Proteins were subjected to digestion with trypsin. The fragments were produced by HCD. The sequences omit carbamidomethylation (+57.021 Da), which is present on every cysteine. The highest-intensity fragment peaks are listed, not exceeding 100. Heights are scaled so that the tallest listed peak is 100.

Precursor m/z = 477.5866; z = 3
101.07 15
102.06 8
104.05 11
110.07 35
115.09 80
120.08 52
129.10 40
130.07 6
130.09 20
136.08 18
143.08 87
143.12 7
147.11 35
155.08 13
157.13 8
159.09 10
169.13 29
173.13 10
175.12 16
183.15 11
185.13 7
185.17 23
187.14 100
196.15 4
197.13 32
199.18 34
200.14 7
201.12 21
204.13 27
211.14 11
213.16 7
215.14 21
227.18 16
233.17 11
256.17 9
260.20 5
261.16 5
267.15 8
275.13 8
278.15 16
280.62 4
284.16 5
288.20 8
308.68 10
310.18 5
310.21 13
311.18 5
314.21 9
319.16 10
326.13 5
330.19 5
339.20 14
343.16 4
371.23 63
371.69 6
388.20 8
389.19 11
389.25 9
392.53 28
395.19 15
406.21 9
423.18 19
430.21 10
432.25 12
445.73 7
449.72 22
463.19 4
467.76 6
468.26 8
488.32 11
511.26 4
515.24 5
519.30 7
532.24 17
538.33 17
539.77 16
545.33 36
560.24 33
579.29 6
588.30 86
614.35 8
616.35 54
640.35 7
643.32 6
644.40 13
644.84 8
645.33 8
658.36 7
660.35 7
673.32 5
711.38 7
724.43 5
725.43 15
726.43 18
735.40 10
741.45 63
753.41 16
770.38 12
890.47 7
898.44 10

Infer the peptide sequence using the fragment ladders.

The neutral mass is 1429.738 Da for the 3+ precursor at m/z 477.5866.

Start at 19.018 (water plus a proton) and follow the y series from the C-terminus:
y1 147.11: +128.09 = K
y2 278.15: +131.04 = M
y3 406.21: +128.06 = Q
y4 519.30: +113.09 = L/I
y5 616.35: +97.05 = P
y6 753.41: +137.06 = H
y7 890.47: +137.06 = H
Difference between MH+ and the last y ion: 540.28 = a gap that this step does not resolve

With a proton (1.007) as the starting point, the b ladder from the N-terminus reads:
b? 143.08: +142.07 = a mass that would fit A + A
b? 256.17: +113.09 = L/I

Between the cleavages of b 256.17 and y 890.47, by the precursor mass: 285.11 = a gap that this step does not resolve

That gives {142.07}L{285.11}HHPLQMK; these steps do not settle the rest. Any L could be I.

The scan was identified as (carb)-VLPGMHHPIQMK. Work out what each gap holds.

The gap of 142.07 is (carb)-V, calculated 142.074.
The gap of 285.11 is PGM, calculated 285.115.
Its calculated mass is 1429.732 Da, and the precursor gives 1429.738.

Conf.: 0.99
Ion assignments: 101.07 is Q immonium; 104.05 is M immonium; 110.07 is H immonium; 115.09 is a1; 129.10 is y1-H2O; 130.09 is y1-NH3; 143.08 is b1; 147.11 is y1; 256.17 is b2; 278.15 is y2; 308.68 is y5^2; 326.13 is internal GMH; 339.20 is internal PIQ; 388.20 is y3-H2O; 389.19 is y3-NH3; 392.53 is y10^3; 406.21 is y3; 423.18 is internal PGMH; 445.73 is y7^2; 463.19 is internal GMHH; 511.26 is y8^2; 519.30 is y4; 539.77 is y9^2; 560.24 is internal PGMHH; 588.30 is y10^2; 616.35 is y5; 644.84 is y11^2; 753.41 is y6; 890.47 is y7